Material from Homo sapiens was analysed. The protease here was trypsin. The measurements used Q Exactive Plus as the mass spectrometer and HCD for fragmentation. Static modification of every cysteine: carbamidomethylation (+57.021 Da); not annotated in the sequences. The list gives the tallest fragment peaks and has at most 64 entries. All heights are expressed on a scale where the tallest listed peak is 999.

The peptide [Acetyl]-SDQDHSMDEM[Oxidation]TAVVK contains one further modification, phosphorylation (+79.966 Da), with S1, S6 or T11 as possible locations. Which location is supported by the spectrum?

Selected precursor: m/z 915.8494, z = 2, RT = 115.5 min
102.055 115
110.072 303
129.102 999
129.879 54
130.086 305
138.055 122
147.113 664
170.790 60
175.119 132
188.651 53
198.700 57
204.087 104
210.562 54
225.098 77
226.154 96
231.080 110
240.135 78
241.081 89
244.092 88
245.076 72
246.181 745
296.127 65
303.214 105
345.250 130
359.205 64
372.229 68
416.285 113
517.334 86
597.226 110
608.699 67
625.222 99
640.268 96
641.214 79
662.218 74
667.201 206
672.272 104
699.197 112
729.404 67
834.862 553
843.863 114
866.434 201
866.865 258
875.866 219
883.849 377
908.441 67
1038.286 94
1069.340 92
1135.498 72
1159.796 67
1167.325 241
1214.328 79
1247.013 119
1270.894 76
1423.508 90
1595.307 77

Looking at b2 at 245.076, b5 at 625.222 and y11++ at 672.272, the match is with S6, not with S1. When tested against y5 at 517.334, b8 at 1038.286 and b9 at 1167.325, the placement at S6 holds and the placement at T11 does not. The position is S6, as in [Acetyl]-SDQDHS[Phospho]MDEM[Oxidation]TAVVK.

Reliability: 99%
Marked peaks: a1 = 102.055 | imm H = 110.072 | y1-H2O = 129.102 | y1-NH3 = 130.086 | y1 = 147.113 | internal DQ = 244.092 | b2 = 245.076 | y2 = 246.181 | y3 = 345.250 | y4 = 416.285 | y5 = 517.334 | a5 = 597.226 | b10-H3PO4++ = 608.699 | b5 = 625.222 | y11-CH4SO++ = 640.268 | y11++ = 672.272 | b11-H2O++ = 699.197 | precursor-H3PO4++ = 866.865 | precursor-CH4SO++ = 883.849 | y8 = 908.441 | b8 = 1038.286 | b9 = 1167.325